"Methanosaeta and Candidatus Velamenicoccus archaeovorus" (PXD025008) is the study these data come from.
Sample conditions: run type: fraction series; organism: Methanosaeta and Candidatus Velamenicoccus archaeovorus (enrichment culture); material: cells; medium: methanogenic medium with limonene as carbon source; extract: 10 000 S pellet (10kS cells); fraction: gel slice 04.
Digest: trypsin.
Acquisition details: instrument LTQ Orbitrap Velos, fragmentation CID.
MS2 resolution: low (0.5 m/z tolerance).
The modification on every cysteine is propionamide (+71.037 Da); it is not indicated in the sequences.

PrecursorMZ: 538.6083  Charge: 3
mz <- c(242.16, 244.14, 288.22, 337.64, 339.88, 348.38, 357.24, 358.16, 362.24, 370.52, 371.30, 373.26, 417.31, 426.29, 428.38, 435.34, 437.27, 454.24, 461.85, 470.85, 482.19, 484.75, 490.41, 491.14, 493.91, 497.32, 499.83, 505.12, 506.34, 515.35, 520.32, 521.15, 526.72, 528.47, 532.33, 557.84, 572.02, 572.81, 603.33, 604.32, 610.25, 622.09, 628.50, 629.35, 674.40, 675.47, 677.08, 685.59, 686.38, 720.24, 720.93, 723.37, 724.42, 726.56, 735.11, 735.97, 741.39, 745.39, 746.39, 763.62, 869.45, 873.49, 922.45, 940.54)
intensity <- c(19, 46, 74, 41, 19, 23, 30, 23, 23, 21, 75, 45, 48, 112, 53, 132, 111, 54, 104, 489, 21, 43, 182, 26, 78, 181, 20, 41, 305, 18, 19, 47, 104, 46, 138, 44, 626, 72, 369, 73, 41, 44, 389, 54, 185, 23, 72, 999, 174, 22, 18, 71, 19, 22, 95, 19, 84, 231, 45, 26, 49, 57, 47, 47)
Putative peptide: ELEQQIQAAADELR - 99%
Calculated mass: 1612.8057 Da | Precursor error: -1.6 ppm | Share of listed intensity explained: 52% | Cleavages seen: 9 of 13 | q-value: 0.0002 | Residues the ladder does not order: E1-Q4, L13-R14
Explained peaks:
470.85	b8²⁺
628.50	b5
603.33	y5
506.34	b9²⁺
745.39	y7
674.40	y6
497.32	b9-H2O²⁺
532.33	y4
435.34	b7²⁺
426.29	b7-H2O²⁺
437.27	y8²⁺
461.85	b8-H2O²⁺
741.39	b6
493.91	y9²⁺
288.22	y2
604.32	y5 isotope
723.37	b6-H2O
873.49	y8
629.35	b5 isotope
869.45	b7
417.31	y3
940.54	b8
922.45	b8-H2O
373.26	y7²⁺
746.39	y7 isotope
557.84	y10²⁺
675.47	y6 isotope